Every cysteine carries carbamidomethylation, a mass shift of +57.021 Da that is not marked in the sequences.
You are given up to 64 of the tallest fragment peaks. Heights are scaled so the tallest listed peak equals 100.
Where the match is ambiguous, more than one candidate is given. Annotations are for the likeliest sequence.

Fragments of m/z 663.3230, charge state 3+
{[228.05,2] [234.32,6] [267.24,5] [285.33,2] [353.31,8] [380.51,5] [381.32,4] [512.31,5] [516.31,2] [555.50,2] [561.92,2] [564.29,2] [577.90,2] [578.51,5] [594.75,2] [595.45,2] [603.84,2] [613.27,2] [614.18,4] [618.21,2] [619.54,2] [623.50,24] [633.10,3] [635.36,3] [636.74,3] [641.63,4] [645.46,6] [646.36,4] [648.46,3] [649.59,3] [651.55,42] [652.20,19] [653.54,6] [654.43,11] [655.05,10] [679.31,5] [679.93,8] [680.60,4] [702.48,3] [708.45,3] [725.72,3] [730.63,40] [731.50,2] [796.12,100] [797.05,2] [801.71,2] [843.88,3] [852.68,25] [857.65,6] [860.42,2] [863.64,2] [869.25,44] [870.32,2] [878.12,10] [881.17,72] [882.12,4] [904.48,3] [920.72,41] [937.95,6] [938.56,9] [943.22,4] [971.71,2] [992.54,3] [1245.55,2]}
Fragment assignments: 234.32 [y2 +SK], 702.48 [y6], 1245.55 [y11], 623.50 [y11^2], 679.93 [y12^2 +I], 730.63 [y13^2 +T], 796.12 [y14^2 +M], 852.68 [y15^2 +L], 881.17 [y16^2 +G], 937.95 [y17^2 +N], 228.05 [b2 +LN], 285.33 [b3 +G], 878.12 [b16^2], 267.24 [b3-H2O], 512.31 [b5-NH3], 613.27 [b6-NH3]
Rank 1: LNGLMTIGSWNVSHEDSK
Estimated confidence: firm
Precursor mass error: +0.1 ppm; Intensity explained: 50%; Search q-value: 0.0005; Protein match: Pyridoxal phosphate homeostasis protein (YBL036C, P38197); Organism: Saccharomyces cerevisiae; Precursor neutral mass: 1986.947 Da; Residues the ladder does not order: G8-V12, S13-D16, S17-K18

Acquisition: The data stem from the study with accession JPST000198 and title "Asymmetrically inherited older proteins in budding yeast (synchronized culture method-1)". This one is from Saccharomyces cerevisiae. Experimental condition: material: mother cells; treatment: alpha-factor synchronization; time: one cell cycle after G1 release; fraction: fraction 10. Protein digestion was performed with trypsin. Instrument = LTQ Orbitrap. Fragments were measured at unit resolution, so match them within 0.5 m/z.